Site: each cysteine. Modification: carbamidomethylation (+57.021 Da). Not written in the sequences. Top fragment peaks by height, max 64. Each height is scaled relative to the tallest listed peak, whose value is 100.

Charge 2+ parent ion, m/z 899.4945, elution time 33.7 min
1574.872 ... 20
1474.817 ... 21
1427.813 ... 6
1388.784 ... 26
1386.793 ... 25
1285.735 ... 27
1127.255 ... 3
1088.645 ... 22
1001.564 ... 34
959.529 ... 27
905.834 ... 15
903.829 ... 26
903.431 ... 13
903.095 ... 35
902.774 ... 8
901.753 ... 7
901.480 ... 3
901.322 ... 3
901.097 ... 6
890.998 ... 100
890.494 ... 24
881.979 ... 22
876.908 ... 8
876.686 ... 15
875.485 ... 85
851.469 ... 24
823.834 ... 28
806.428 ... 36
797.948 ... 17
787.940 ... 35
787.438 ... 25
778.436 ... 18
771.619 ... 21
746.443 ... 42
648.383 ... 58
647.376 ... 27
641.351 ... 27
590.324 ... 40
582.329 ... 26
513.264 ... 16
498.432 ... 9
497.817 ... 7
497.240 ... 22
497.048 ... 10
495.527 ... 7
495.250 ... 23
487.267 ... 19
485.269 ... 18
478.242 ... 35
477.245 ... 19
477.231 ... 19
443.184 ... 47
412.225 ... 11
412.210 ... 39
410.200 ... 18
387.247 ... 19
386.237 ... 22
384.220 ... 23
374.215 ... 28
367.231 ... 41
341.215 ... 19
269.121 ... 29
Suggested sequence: PQVSTPTLVEVSRSLGK - more likely than not
Ions assigned:
1574.872 ... 20 "?"
1474.817 ... 21 "?"
1427.813 ... 6 "?"
1388.784 ... 26 "?"
1386.793 ... 25 "y13"
1285.735 ... 27 "y12"
1127.255 ... 3 "?"
1088.645 ... 22 "?"
1001.564 ... 34 "?"
959.529 ... 27 "?"
905.834 ... 15 "?"
903.829 ... 26 "?"
903.431 ... 13 "?"
903.095 ... 35 "?"
902.774 ... 8 "?"
901.753 ... 7 "?"
901.480 ... 3 "?"
901.322 ... 3 "?"
901.097 ... 6 "?"
890.998 ... 100 "precursor-NH3++"
890.494 ... 24 "precursor-H2O++"
881.979 ... 22 "?"
876.908 ... 8 "?"
876.686 ... 15 "?"
875.485 ... 85 "y8"
851.469 ... 24 "?"
823.834 ... 28 "?"
806.428 ... 36 "b8-H2O"
797.948 ... 17 "b15++"
787.940 ... 35 "?"
787.438 ... 25 "?"
778.436 ... 18 "y15-NH3++"
771.619 ... 21 "?"
746.443 ... 42 "y7"
648.383 ... 58 "?"
647.376 ... 27 "y6"
641.351 ... 27 "?"
590.324 ... 40 "?"
582.329 ... 26 "?"
513.264 ... 16 "b5"
498.432 ... 9 "?"
497.817 ... 7 "?"
497.240 ... 22 "?"
497.048 ... 10 "?"
495.527 ... 7 "?"
495.250 ... 23 "b5-H2O"
487.267 ... 19 "?"
485.269 ... 18 "a5"
478.242 ... 35 "?"
477.245 ... 19 "?"
477.231 ... 19 "?"
443.184 ... 47 "?"
412.225 ... 11 "b4"
412.210 ... 39 "?"
410.200 ... 18 "?"
387.247 ... 19 "?"
386.237 ... 22 "y4-H2O"
384.220 ... 23 "a4"
374.215 ... 28 "?"
367.231 ... 41 "?"
341.215 ... 19 "?"
269.121 ... 29 "?"

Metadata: Conditions of this sample: organism: Macaca fascicularis; material: sperm. The peptides come from proteins digested with trypsin. Measured on timsTOF Pro.